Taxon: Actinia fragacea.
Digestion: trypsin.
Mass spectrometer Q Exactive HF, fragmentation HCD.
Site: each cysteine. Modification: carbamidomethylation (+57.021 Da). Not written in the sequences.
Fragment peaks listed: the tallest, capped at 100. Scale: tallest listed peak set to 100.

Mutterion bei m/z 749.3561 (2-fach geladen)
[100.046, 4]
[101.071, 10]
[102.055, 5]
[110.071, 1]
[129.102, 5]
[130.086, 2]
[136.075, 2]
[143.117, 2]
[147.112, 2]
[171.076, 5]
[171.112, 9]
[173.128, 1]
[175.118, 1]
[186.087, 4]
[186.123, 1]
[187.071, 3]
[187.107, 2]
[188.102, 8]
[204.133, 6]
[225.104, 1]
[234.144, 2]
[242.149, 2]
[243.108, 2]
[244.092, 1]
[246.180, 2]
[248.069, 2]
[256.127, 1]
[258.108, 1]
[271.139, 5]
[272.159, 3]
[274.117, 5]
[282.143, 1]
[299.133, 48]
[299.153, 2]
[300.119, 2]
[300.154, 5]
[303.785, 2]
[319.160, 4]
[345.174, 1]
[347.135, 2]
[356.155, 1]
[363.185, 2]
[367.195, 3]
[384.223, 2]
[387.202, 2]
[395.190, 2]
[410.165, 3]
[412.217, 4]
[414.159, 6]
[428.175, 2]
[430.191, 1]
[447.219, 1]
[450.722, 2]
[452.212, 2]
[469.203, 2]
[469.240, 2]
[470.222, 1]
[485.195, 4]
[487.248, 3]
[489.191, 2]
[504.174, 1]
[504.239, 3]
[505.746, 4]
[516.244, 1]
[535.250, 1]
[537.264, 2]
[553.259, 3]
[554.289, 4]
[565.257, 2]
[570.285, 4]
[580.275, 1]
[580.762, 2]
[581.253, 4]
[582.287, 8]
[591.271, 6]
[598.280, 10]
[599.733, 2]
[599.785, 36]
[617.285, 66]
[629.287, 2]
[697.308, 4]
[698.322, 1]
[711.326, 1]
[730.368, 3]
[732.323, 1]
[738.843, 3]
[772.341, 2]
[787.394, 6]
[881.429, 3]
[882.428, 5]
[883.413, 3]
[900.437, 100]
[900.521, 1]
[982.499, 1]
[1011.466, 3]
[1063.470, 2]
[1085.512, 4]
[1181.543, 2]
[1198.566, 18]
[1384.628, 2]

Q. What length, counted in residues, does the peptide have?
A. It has 15 residues.

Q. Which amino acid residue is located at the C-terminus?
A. Lysine [K].

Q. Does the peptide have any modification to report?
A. Yes, the peptide carries oxidation on P4, oxidation on P7 and oxidation on P10.

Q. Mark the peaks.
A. 147.112 y1, 204.133 y2, 319.160 y3, 447.219 y4, 504.239 y5, 617.285 y6, 730.368 y7, 787.394 y8, 900.437 y9, 450.722 y9++, 1085.512 y11, 1198.566 y12, 599.785 y12++, 1384.628 y14, 171.112 b2, 300.154 b3, 470.222 b5, 598.280 b6, 711.326 b7, 881.429 b9, 129.102 y1-H2O, 130.086 y1-NH3, 186.123 y2-H2O, 187.107 y2-NH3, 430.191 y4-NH3, 882.428 y9-H2O, 883.413 y9-NH3, 1011.466 y10-NH3, 505.746 y10-H2O++, 1181.543 y12-NH3, 591.271 y12-NH3++, 282.143 b3-H2O, 395.190 b4-H2O, 452.212 b5-H2O, 580.275 b6-H2O, 581.253 b6-NH3, 143.117 a2, 272.159 a3, 570.285 a6, 171.076 internal P[Oxidation]G, 186.087 internal GQ, 187.071 internal GE, 244.092 internal QD, 299.133 internal P[Oxidation]GQ, 300.119 internal GEP[Oxidation], 356.155 internal GQP[Oxidation]G, 412.217 internal QP[Oxidation]GL, 414.159 internal P[Oxidation]GQD, 428.175 internal EP[Oxidation]GQ, 469.203 internal P[Oxidation]GQP[Oxidation]G, 582.287 internal P[Oxidation]GQP[Oxidation]GL, 101.071 Q immonium, 102.055 E immonium

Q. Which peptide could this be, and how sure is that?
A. IGEP[Oxidation]GQP[Oxidation]GLP[Oxidation]GQDGK [strong]